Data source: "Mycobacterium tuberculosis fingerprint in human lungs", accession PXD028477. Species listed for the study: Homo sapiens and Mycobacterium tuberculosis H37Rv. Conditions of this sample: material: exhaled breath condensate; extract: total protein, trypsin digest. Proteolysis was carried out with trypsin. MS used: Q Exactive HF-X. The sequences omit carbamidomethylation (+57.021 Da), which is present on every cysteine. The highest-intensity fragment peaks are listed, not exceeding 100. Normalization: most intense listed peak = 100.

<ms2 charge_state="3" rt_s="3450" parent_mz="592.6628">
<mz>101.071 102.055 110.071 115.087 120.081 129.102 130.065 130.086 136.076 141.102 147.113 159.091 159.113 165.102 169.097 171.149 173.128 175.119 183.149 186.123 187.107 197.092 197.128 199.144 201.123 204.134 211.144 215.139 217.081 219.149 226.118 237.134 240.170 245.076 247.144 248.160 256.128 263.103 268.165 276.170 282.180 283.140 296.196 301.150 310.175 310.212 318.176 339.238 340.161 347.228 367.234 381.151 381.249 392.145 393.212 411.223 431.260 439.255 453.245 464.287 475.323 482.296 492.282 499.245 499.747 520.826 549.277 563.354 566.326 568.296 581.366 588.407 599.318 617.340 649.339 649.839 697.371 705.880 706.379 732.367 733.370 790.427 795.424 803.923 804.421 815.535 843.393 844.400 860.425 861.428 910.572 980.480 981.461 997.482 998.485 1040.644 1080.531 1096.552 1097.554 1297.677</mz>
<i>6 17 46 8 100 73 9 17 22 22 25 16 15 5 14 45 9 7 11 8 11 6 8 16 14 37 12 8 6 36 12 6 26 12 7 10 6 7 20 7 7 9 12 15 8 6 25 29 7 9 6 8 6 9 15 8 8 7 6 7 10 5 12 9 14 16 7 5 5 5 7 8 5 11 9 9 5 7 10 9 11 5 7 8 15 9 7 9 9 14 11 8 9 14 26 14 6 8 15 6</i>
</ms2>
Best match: VVSVLT(-18.01)VVHQDWLNGK
Posterior probability: 50%
Not ruled out: VVS(-18.01)VLTVVHQDWLNGK (40%); none of these (10%)
The peaks do not settle the modification site.
Taxon: Homo sapiens
Precursor neutral mass: 1774.967 Da
Fragment ions under the best match: 147.113 [y1]; 204.134 [y2]; 318.176 [y3]; 431.260 [y4]; 617.340 [y5]; 732.367 [y6]; 860.425 [y7]; 997.482 [y8]; 499.245 [y8++]; 1096.552 [y9]; 199.144 [b2]; 581.366 [b6]; 129.102 [y1-H2O]; 130.086 [y1-NH3]; 186.123 [y2-H2O]; 187.107 [y2-NH3]; 301.150 [y3-NH3]; 843.393 [y7-NH3]; 268.165 [b3-H2O]; 367.234 [b4-H2O]; 563.354 [b6-H2O]; 171.149 [a2]; 282.180 [internal T(-18.01)VV]; 296.196 [internal VLT(-18.01)]; 381.151 [internal HQD]; 101.071 [imm. Q]; 110.071 [imm. H]; 159.091 [imm. W]